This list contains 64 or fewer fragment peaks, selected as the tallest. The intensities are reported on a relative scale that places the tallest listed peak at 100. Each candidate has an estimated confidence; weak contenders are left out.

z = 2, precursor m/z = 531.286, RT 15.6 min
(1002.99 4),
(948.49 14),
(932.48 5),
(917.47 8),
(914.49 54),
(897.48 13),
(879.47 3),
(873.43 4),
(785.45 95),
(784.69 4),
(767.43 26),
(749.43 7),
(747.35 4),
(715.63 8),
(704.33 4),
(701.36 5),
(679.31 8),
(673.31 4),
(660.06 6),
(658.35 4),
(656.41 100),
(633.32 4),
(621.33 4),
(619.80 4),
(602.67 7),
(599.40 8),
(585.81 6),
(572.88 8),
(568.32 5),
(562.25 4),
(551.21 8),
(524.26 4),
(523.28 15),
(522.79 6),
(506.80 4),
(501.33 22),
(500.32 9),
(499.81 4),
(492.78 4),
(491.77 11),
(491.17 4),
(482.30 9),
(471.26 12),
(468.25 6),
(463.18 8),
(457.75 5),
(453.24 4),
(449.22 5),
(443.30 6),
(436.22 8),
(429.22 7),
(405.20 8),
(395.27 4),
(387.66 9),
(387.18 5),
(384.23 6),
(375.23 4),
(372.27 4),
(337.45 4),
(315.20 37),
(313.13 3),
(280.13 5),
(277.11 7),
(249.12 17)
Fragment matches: 249.12 a2+ | 277.11 b2+ | 315.20 y3+ | 384.23 y8-H2O++ | 443.30 y4+ | 449.22 b9-H2O++ | 457.75 y9++ | 463.18 b4+ | 500.32 y5+ | 562.25 b5+ | 656.41 y7+ | 747.35 b7+ | 767.43 y8-H2O+ | 785.45 y8+ | 897.48 y9-NH3+ | 914.49 y9+
Candidates: {"FEEGVGKPAK": 0.99}
Elemental formula: C48H76N12O15
Intensity explained: 56%
Backbone bonds with an ion: 7 of 9
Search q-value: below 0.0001
From protein: Exocyst complex component 8 (EXOC8, Q8IYI6)
Position in protein: 693-702
Measured neutral mass: 1060.557 Da

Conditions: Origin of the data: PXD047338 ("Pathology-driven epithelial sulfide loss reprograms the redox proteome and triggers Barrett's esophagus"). Derived from Homo sapiens. Sample conditions: material: esophageal biopsy. The peptides come from proteins digested with trypsin. Recorded on timsTOF Pro 2.